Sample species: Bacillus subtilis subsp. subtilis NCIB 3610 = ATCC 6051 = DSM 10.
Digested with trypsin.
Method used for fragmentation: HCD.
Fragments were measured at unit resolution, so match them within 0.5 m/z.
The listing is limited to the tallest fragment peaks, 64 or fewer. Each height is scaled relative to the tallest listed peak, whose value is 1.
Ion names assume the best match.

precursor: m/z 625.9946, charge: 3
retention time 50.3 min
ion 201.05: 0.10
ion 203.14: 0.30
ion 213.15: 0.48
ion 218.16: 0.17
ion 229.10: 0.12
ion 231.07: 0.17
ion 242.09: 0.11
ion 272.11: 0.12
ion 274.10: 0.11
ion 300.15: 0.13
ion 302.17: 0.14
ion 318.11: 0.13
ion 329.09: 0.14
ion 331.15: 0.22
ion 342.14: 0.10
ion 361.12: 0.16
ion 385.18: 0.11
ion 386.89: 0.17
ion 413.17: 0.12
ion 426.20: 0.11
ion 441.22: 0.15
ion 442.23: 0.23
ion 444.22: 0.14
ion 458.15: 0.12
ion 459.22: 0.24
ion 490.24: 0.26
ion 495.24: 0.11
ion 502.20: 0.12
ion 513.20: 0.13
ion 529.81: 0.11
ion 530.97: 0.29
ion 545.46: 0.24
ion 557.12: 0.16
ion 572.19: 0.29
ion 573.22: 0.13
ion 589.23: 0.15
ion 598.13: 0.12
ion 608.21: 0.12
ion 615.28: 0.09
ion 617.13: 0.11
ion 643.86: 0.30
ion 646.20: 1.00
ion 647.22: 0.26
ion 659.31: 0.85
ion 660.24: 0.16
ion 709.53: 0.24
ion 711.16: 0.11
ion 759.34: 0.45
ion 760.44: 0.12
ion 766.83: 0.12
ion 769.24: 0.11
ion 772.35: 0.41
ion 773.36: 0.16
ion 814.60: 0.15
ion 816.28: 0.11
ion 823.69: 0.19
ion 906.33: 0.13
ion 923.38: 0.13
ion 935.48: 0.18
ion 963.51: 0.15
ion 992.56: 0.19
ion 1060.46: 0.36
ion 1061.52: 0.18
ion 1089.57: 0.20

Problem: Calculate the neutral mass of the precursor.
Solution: In daltons, 1874.962, from (m/z − 1.00728) × 3.

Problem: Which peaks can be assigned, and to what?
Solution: 274.10 (y2+), 361.12 (y3+), 490.24 (y4+), 589.23 (y5+), 646.20 (y6+), 759.34 (y7+), 906.33 (y8+), 963.51 (y9+), 1060.46 (y10+), 530.97 (y10++), 823.69 (y16++), 231.07 (b2+), 318.11 (b3+), 502.20 (b5+), 816.28 (b8+), 572.19 (y5-NH3+), 413.17 (b4-H2O+), 647.22 (y6+ isotope), 760.44 (y7+ isotope), 1061.52 (y10+ isotope)

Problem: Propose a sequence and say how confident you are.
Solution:
* MVSLAADQPGFLGVESVR [99%]

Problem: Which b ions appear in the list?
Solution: b2, b3, b5 and b8.

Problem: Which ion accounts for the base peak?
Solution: m/z 646.20 is labelled y6+, which refers to the last 6 residues (GVESVR), charge 1+.